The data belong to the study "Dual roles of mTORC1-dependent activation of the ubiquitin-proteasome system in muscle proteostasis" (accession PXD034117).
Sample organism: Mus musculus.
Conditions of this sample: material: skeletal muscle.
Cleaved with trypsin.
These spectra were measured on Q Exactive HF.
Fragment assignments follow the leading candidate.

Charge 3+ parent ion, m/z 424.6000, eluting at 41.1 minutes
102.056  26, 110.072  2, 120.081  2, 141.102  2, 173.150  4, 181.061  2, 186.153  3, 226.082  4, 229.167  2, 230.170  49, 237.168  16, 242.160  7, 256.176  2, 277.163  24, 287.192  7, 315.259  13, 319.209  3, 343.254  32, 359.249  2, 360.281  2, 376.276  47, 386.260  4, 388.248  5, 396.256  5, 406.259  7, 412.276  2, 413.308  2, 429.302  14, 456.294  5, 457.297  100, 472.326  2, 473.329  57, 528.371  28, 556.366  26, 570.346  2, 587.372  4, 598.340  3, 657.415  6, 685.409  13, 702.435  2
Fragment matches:
imm. E 102.06
tag ion 230.17
y2 2+ 237.17
a1 315.26
b1 343.25
y1-NH3 359.25
y1 376.28
a2 429.30
b2 457.30
y2 473.33
a3 528.37
b3 556.37
y3-NH3 570.35
y3 587.37
a4 657.42
b4 685.41
Best candidate: [TMT6plex]-LNVENPK[TMT6plex]
Estimated probability: 90%
Competing matches: none close
Chemical formula: C51[13C]8H100N12[15N]2O16
Calculated mass: 1270.7651 Da
Precursor error: +10.3 ppm
Backbone bonds with an ion: 6 of 6
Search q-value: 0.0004
Organism: Escherichia coli